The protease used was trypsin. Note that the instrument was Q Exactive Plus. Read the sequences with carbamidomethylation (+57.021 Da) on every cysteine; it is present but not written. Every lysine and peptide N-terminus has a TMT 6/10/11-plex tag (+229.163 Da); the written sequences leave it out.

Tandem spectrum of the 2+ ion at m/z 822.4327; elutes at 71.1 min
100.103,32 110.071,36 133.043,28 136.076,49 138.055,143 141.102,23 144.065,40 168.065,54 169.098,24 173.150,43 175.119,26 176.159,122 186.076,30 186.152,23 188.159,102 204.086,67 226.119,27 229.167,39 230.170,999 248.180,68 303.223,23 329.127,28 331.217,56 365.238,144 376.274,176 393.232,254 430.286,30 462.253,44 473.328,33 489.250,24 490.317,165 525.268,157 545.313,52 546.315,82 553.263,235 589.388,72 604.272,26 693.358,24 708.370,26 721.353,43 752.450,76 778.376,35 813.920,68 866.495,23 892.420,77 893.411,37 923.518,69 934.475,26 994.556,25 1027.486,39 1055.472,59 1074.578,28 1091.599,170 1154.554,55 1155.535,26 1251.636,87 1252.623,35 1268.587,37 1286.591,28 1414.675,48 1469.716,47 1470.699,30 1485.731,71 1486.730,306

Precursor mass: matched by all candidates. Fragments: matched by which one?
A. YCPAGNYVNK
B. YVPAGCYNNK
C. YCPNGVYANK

A, namely YCPAGNYVNK.

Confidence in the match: confident, 99%
Explained peaks:
- imm. C(cam), 133.043
- imm. Y, 136.076
- internal PA-CO, 141.102
- internal PA, 169.098
- internal PAG, 226.119
- cleaved tag, 230.170
- internal CPA, 329.127
- a1, 365.238
- y1, 376.274
- b1, 393.232
- y6^2, 462.253
- y2, 490.317
- a2, 525.268
- y8^2, 546.315
- b2, 553.263
- y3, 589.388
- a4, 693.358
- b4, 721.353
- y4, 752.450
- b5, 778.376
- prec-NH3^2, 813.920
- y5, 866.495
- b6, 892.420
- y6, 923.518
- y7, 994.556
- a7, 1027.486
- b7, 1055.472
- y8-NH3, 1074.578
- y8, 1091.599
- b8, 1154.554
- y9, 1251.636
- b9, 1268.587